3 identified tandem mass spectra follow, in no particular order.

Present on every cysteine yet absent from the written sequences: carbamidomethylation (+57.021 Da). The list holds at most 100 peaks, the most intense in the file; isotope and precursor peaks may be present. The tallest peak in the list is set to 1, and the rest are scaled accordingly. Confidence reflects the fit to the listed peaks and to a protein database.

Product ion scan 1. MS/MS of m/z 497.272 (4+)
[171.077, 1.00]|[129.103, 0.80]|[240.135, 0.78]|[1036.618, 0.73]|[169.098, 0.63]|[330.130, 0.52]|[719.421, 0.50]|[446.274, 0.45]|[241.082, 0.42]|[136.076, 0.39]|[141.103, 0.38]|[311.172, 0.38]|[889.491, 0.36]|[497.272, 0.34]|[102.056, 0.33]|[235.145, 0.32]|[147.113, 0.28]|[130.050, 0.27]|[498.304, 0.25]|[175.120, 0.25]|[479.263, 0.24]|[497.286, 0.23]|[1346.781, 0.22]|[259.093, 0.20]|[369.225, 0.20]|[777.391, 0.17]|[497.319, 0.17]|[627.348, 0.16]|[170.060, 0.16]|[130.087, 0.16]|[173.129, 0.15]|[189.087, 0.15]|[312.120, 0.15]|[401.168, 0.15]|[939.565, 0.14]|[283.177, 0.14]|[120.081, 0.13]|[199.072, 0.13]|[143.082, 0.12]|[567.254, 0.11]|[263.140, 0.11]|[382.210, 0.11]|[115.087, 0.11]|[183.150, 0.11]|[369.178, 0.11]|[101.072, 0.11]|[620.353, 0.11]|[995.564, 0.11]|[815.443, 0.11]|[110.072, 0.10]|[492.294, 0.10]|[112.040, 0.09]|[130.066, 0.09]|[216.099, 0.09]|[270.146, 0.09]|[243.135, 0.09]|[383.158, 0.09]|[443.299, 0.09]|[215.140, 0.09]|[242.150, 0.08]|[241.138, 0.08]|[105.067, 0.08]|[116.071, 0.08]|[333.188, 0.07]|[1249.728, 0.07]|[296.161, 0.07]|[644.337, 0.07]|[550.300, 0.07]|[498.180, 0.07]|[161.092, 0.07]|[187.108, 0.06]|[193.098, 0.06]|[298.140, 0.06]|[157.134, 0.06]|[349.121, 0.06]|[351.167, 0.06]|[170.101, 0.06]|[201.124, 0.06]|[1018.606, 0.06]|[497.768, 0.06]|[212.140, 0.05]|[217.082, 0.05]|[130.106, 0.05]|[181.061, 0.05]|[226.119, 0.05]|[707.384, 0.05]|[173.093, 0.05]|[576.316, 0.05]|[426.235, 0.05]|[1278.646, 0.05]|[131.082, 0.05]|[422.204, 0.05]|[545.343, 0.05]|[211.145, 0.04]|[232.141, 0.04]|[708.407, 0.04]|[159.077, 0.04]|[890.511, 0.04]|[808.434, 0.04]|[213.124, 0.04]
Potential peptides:
- [+42.0106]-SEAAPAAPAAAPPAEKAPAKK: 99%
Explained intensity: 40%
Taxon: Mus musculus
Precursor neutral mass: 1985.059 Da
Ions assigned:
a1	102.056
y1-H2O	129.103
b1	130.050
y1-NH3	130.087
y1	147.113
int(AAP)	240.135
b2-H2O	241.082
int(AAP) 13C	241.138
b2	259.093
int(PAE)	298.140
int(AAPA)	311.172
b3-H2O	312.120
b3	330.130
int(EAAP)	369.178
b4-H2O	383.158
b4	401.168
int(PAEK)	426.235
y4	443.299
int(PAAPAA)	479.263
parent 4+	497.272
y9	939.565
y10-H2O	1018.606
y10	1036.618
y13	1249.728
y14	1346.781

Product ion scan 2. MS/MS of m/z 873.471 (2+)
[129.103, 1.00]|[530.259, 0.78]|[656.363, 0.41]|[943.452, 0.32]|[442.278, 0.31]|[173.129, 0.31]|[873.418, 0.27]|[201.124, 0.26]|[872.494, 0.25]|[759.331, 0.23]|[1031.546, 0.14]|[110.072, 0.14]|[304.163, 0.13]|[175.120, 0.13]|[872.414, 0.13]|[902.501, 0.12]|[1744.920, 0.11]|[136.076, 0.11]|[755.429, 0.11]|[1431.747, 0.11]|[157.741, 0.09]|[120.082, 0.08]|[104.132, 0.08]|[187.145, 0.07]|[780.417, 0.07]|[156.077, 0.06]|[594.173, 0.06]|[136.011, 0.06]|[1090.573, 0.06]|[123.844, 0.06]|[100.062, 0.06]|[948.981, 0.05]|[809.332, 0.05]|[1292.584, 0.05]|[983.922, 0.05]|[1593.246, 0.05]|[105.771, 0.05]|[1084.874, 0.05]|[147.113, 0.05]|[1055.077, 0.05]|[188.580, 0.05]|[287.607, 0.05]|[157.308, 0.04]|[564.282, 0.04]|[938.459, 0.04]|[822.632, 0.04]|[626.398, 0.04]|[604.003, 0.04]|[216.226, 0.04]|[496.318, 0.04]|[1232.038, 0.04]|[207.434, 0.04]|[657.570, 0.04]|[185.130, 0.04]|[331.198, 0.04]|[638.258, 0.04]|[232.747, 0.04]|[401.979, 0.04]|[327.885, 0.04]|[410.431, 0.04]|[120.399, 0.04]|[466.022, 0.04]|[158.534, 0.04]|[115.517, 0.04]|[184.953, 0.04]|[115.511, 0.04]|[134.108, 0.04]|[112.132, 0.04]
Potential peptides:
- SVKSEALEFVPIDSPK: 99%
Explained intensity: 28%
Taxon: Mus musculus
Precursor neutral mass: 1744.927 Da
Ions assigned:
imm F	120.082
y1-H2O	129.103
y1	147.113
y3	331.198
y6	656.363
y7	755.429
y14 2+	780.417
y8	902.501
y9	1031.546
b10	1090.573
y13	1431.747

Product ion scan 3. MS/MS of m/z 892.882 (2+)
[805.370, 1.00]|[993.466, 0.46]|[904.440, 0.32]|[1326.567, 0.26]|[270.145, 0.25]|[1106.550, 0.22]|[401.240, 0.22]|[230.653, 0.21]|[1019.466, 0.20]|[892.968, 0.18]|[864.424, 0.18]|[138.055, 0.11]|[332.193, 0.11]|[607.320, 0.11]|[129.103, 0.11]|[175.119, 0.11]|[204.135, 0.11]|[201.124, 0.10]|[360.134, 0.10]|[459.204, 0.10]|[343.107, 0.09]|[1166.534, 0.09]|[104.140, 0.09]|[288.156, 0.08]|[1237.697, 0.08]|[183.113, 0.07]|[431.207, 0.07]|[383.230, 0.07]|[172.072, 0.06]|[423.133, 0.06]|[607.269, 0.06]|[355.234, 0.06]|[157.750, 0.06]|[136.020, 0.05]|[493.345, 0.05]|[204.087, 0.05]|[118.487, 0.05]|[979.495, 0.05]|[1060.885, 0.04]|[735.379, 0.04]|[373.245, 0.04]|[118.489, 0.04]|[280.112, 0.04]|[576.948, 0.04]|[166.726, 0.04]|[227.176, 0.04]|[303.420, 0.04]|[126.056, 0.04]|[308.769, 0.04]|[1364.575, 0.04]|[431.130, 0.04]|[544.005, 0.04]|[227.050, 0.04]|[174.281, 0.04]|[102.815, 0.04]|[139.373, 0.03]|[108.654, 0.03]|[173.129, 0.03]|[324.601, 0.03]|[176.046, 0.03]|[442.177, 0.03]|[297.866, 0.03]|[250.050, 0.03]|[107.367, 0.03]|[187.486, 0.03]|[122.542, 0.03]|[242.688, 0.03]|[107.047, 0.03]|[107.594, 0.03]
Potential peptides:
- GNMGVCFDVPTSESER: 99%
Explained intensity: 38%
Taxon: Mus musculus
Precursor neutral mass: 1783.749 Da
Ions assigned:
b2	172.072
y1	175.119
b4-NH3	343.107
b4	360.134
int(CFD)	423.133
a5	431.207
b5-NH3	442.177
b5	459.204
y5	607.269
y7	805.370
y8	904.440
y9	1019.466
y10	1166.534
y11	1326.567

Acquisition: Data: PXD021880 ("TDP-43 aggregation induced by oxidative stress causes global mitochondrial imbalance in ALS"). organism=Mus musculus. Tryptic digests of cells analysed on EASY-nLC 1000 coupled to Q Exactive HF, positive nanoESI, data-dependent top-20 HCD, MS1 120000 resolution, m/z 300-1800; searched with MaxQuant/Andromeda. The proteins underwent trypsin digestion. Instrument of acquisition: Q Exactive HF. The peak lists were processed by MaxQuant, which moves fragments of known charge to their 1+ m/z.